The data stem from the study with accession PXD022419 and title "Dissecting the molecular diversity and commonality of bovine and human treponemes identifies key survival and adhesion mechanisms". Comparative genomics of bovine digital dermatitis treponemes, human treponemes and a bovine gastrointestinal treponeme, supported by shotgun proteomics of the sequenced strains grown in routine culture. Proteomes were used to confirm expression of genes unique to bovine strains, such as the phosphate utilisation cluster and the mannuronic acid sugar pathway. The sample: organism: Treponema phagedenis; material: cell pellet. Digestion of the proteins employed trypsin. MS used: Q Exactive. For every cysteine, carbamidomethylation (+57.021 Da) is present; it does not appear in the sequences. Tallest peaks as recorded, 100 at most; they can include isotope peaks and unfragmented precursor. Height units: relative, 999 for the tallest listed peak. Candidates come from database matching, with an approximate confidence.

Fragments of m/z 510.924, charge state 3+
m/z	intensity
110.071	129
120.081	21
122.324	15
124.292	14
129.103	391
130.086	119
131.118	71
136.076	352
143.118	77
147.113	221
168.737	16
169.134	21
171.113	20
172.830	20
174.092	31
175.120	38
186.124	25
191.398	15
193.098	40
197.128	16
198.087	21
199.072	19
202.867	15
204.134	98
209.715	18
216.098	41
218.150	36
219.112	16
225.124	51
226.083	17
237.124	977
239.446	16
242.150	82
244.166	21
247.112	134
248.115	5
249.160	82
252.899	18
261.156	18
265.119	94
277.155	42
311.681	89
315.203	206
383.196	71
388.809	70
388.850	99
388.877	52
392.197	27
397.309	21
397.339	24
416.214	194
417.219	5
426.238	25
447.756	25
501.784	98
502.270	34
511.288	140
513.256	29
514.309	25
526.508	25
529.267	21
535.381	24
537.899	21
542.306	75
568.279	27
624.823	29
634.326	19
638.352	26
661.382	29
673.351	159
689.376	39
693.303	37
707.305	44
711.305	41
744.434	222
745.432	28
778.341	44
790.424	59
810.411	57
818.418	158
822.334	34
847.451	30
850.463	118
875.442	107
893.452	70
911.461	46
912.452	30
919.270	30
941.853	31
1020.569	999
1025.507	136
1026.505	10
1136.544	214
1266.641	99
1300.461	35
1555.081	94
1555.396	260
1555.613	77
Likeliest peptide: TYLQNTHTQEPAK, 0.99
Modifications: none
Chemical formula: C66H103N19O23
Monoisotopic mass: 1529.7474 Da
Bonds covered: 8 of 12
Protein match: Cytidylyltransferase (FUT82_00120, A0A0B7GWJ9)
Observed mass: 1529.750 Da
Peak annotations:
- imm(H), 110.07
- y1-H2O, 129.10
- y1-NH3, 130.09
- imm(Y), 136.08
- y1, 147.11
- y2, 218.15
- a2, 237.12
- b2-H2O, 247.11
- b2-H2O isotope, 248.12
- b2, 265.12
- y3, 315.20
- y4-H2O, 426.24
- y9²⁺, 513.26
- y10-H2O²⁺, 568.28
- y11-H2O²⁺, 624.82
- y6, 673.35
- y7, 810.41
- y8-H2O, 893.45
- y8, 911.46
- y9, 1025.51
- y9 isotope, 1026.51
- y10-NH3, 1136.54
- y11, 1266.64